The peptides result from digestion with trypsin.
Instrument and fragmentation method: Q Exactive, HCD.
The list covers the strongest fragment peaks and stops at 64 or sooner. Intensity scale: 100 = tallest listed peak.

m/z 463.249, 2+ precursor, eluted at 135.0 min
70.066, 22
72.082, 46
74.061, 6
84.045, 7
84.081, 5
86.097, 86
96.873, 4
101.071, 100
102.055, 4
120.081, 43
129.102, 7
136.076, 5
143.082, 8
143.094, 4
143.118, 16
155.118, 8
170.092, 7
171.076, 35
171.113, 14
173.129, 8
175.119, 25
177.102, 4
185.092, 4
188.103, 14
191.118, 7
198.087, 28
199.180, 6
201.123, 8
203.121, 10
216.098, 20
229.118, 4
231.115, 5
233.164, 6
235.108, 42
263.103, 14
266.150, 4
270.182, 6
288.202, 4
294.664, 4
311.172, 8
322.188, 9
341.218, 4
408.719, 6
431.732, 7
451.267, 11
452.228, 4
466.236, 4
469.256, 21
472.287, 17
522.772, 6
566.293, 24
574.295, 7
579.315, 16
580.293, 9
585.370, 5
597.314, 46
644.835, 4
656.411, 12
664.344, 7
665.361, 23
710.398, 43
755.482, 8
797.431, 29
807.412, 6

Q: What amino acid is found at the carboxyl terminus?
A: Residue: arginine (R).

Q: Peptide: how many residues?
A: A total of 7 residues.

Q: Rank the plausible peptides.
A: {"[Carbamidomethyl]-ASIQFFR": "85%"}

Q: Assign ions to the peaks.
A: immonium Q-NH3 at 84.045, immonium L/I at 86.097, a1 at 101.071, immonium F at 120.081, int(SI-CO) at 173.129, y1 at 175.119, a2 at 188.103, b2-H2O at 198.087, int(SI) at 201.123, b2 at 216.098, b3-H2O at 311.172, y2 at 322.188, y3-NH3 at 452.228, y3 at 469.256, y4-NH3 at 580.293, y4 at 597.314, y5 at 710.398, y6 at 797.431